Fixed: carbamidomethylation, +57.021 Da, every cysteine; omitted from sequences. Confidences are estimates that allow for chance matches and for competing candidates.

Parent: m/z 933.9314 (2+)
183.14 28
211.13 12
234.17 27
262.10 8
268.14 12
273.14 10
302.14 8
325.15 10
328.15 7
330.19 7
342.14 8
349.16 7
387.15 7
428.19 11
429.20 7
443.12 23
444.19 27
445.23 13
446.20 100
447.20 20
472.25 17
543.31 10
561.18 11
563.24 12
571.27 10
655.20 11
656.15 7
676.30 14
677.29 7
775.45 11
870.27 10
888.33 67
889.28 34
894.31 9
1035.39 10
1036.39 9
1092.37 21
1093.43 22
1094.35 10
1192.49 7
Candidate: GFPLGGFVGFPDDDPDSK [firm, 99%]
Chemical formula: C86H119N19O28 | Error: +0.6 ppm | Protein: Zinc metalloprotease (Tery_3268, Q10ZE4) | Location: 57-74 | Species: Trichodesmium erythraeum | Neutral mass: 1865.848 Da | Residues whose order the peaks leave open: G1-P3, L4-G5, G6-V8, P11-D13, S17-K18
Labelled peaks:
- y(2), 234.17
- b(3), 302.14
- y(3), 349.16
- a(4), 387.15
- y(4)-H2O, 428.19
- a(5), 444.19
- y(4), 446.20
- y(4)+i, 447.20
- b(5), 472.25
- y(5)-H2O, 543.31
- y(5), 561.18
- b(7) or y(6), 676.30
- b(8), 775.45
- y(8)-H2O, 870.27
- y(8), 888.33
- y(8)+i, 889.28
- y(9), 1035.39
- y(10), 1092.37

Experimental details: Species sampled: Trichodesmium erythraeum IMS101. Sample details: strain: IMS101. Protease used: trypsin. Instrument for these spectra: Orbitrap Fusion. MS2 resolution: low (0.5 m/z tolerance).